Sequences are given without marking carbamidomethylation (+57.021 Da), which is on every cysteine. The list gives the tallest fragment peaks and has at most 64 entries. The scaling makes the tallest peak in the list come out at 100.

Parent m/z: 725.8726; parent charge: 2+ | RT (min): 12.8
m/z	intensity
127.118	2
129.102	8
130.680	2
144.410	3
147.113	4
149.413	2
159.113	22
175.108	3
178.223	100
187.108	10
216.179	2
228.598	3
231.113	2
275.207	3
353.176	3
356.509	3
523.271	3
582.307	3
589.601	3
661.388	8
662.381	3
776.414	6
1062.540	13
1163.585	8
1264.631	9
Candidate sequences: {"SVTTGTQDSGELKK": 0.99}
Modified residues: none
Monoisotopic mass: 1449.7311 Da
Share of listed intensity explained: 41%
Bond coverage: 7 of 13
Peak labels: 159.11: a2 | 1062.54: y10 | 187.11: b2 | 1264.63: y12 | 661.39: y6 | 129.10: y1-H2O | 1163.59: y11 | 776.41: y7 | 147.11: y1 | 275.21: y2 | 582.31: y11++

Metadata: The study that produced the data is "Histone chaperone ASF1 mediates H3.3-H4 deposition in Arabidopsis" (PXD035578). Biological source: Arabidopsis thaliana. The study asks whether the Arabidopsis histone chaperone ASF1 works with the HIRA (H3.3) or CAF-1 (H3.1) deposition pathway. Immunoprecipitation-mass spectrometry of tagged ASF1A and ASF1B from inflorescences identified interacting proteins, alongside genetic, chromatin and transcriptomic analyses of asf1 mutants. Sample conditions: strain: Col-0; method: IP-MS, 140 min gradient, Orbitrap. Peptides were produced with trypsin as the protease. Fragmentation method: HCD.